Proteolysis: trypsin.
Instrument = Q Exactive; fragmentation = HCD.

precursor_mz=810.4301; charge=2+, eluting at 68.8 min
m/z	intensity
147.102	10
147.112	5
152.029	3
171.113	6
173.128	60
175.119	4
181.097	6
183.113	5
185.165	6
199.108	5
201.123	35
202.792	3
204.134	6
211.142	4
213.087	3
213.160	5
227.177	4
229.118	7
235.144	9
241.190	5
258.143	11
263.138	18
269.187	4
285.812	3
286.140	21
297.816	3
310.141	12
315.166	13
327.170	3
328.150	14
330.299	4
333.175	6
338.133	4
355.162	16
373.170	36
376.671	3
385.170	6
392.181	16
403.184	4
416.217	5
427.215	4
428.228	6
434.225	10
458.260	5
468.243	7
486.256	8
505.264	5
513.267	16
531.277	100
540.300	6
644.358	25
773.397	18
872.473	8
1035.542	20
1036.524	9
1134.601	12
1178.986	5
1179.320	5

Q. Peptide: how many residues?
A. 15 amino acid residues.

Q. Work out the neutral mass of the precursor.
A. Evaluating 2 × (m/z − 1.00728) gives 1618.846 Da.

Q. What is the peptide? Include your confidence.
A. SLGDIVYVELPTEGK (confidence 0.99)

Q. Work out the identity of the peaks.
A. 147.112: y1, 171.113: int(LG), 173.128: a2, 181.097: int(PT-H2O), 183.113: b2-H2O, 185.165: int(IV-CO), 199.108: int(PT), 201.123: b2, 204.134: y2, 211.142: int(LP), 213.160: int(IV), 229.118: int(DI), 235.144: int(VY-CO), 258.143: b3, 263.138: int(VY), 286.140: int(LGD), 310.141: int(PTE-H2O), 315.166: y3-H2O, 328.150: int(PTE), 333.175: y3, 355.162: b4-H2O, 373.170: b4, 385.170: int(PTEG), 392.181: int(YVE), 416.217: y4-H2O, 428.228: y8-NH3++, 434.225: y4, 458.260: a5, 468.243: b5-H2O, 486.256: b5, 505.264: int(YVEL), 513.267: y5-H2O, 531.277: y5, 644.358: y6, 773.397: y7, 872.473: y8, 1035.542: y9, 1134.601: y10

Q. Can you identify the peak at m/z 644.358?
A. m/z 644.358 corresponds to y6, i.e. the last 6 residues (LPTEGK), charge 1+.

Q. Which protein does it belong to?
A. Glycine cleavage system H protein (MMYC01_205760, A0A175W0J4), residues 71 to 85.

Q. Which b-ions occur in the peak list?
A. b2, b3, b4 and b5.

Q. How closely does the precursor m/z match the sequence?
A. The calculated value is m/z 810.4300, and the resulting error is +0.2 ppm.